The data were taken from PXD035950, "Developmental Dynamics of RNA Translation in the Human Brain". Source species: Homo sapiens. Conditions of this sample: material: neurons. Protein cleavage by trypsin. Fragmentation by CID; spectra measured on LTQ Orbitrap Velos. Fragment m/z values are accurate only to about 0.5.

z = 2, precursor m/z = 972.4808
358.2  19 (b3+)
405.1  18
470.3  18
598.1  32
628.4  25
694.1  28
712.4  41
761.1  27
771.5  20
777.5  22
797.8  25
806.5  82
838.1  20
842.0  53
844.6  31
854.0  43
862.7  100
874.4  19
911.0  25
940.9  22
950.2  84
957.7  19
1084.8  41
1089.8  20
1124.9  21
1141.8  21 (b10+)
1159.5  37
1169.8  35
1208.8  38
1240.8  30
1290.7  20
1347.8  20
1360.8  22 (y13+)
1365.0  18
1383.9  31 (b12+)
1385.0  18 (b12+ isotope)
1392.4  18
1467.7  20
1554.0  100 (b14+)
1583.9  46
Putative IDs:
1) M[+15.9949]PIPELDLSELEGLGLSD (0.30)
Observed mass: 1942.947 Da